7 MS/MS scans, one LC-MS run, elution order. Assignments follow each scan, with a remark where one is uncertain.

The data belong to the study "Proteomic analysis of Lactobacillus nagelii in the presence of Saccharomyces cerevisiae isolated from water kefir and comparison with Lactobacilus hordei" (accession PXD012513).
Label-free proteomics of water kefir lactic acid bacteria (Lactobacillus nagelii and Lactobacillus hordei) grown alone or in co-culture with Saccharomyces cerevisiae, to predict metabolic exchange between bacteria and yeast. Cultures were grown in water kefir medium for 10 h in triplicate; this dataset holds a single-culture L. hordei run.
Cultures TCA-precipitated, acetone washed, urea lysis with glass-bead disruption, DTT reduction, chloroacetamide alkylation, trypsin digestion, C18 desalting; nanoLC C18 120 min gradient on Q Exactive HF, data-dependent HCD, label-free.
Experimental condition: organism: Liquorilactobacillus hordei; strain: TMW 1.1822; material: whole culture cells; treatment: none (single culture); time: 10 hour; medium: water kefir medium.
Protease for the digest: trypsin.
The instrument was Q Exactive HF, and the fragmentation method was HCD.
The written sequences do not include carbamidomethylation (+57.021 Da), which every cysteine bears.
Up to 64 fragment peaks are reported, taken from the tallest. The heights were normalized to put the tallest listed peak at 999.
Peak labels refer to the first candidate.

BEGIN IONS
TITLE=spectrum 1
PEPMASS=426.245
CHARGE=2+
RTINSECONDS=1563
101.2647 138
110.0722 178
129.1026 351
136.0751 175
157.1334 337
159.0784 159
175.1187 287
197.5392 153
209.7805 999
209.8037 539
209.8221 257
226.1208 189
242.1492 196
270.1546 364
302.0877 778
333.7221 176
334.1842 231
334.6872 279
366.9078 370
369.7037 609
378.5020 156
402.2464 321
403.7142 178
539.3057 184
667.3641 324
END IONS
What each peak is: 175.1187 -> y1, 402.2464 -> y4, 539.3057 -> y5, 270.1546 -> y5^2, 667.3641 -> y7, 334.1842 -> y7^2, 369.7037 -> y8^2, 242.1492 -> b3, 157.1334 -> a2, 110.0722 -> immonium H
Match: LAGAHGIGR
Probability correct: 0.90
Other contenders: none in contention
Molecular formula: C36H62N14O10

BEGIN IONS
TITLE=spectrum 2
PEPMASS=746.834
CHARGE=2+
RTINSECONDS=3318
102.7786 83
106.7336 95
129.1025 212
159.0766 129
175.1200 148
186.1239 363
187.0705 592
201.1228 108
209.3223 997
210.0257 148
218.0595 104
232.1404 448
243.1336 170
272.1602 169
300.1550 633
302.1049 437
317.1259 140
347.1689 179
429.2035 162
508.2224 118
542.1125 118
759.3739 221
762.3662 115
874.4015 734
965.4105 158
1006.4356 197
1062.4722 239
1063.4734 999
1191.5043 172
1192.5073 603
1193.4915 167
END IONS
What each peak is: no assignments
Match: none found

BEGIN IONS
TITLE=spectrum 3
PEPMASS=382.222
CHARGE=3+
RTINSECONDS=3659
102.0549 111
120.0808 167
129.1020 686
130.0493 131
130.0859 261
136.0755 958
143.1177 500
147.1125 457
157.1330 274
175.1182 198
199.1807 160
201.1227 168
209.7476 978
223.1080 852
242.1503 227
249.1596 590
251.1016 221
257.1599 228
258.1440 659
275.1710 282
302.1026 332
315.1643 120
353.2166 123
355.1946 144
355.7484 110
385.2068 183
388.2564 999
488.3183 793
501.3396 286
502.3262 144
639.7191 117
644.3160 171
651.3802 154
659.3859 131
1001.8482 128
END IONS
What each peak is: 147.1125 -> y1, 275.1710 -> y2, 388.2564 -> y3, 501.3396 -> y4, 315.1643 -> b3, 258.1440 -> b5^2, 644.3160 -> b6, 129.1020 -> y1-H2O, 130.0859 -> y1-NH3, 257.1599 -> y2-H2O, 102.0549 -> immonium E
Match: AKDLSELLQK
Probability correct: 0.95
Other contenders: none in contention
Molecular formula: C50H89N13O17

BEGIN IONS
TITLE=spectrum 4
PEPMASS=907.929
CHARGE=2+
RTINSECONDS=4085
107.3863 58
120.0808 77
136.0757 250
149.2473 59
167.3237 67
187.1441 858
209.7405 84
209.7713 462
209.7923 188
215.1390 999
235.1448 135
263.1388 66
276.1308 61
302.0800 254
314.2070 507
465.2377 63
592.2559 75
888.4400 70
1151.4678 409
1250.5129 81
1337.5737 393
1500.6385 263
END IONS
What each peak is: no assignments
Match: no reliable match

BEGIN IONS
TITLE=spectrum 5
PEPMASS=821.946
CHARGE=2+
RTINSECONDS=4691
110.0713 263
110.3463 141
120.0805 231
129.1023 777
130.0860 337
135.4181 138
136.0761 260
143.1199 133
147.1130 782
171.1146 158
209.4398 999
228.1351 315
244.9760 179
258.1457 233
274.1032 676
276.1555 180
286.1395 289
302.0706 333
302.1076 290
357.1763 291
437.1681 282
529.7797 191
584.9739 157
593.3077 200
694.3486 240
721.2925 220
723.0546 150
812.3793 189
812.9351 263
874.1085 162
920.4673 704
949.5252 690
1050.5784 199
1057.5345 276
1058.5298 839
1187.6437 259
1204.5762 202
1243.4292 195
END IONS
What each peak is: 147.1130 -> y1, 949.5252 -> y9, 1050.5784 -> y10, 1187.6437 -> y11, 286.1395 -> b3, 357.1763 -> b4, 593.3077 -> b6, 694.3486 -> b7, 129.1023 -> y1-H2O, 130.0860 -> y1-NH3, 258.1457 -> a3, 812.9351 -> precursor-H2O^2, 110.0713 -> immonium H, 136.0761 -> immonium Y
Match: DGLAVHTPYAGISLTK
Probability correct: 0.90
Other contenders: none in contention
Molecular formula: C74H119N19O23

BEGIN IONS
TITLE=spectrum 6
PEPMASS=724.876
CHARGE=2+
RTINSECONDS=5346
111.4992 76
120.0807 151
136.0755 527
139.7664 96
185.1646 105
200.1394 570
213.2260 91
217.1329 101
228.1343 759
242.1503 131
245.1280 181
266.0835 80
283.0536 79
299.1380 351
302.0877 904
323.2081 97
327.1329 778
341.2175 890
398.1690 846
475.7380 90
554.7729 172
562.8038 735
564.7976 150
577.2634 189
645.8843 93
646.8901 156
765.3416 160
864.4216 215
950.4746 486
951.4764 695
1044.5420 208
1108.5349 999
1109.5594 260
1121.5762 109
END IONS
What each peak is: 577.2634 -> y5, 765.3416 -> y7, 864.4216 -> y8, 1108.5349 -> y10, 554.7729 -> y10^2, 228.1343 -> b2, 341.2175 -> b3, 1044.5420 -> y10-CH4SO, 323.2081 -> b3-H2O, 200.1394 -> a2, 120.0807 -> immonium F
Match: NLLPFVSTPM[Oxidation]GEK
Probability correct: 0.90
Other contenders: none in contention
Molecular formula: C65H105N15O20S

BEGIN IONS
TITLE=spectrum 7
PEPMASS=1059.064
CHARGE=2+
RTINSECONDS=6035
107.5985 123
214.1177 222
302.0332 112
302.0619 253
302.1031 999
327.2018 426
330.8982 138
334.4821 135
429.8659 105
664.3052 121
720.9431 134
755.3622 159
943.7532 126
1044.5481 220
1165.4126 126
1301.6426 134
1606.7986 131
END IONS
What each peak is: 664.3052 -> y6, 1044.5481 -> y10, 1301.6426 -> y13, 214.1177 -> b2, 327.2018 -> b3
Match: VNLIATGFGEAPIAVNSAMNK
Probability correct: 0.90
Other contenders: none in contention
Molecular formula: C93H153N25O29S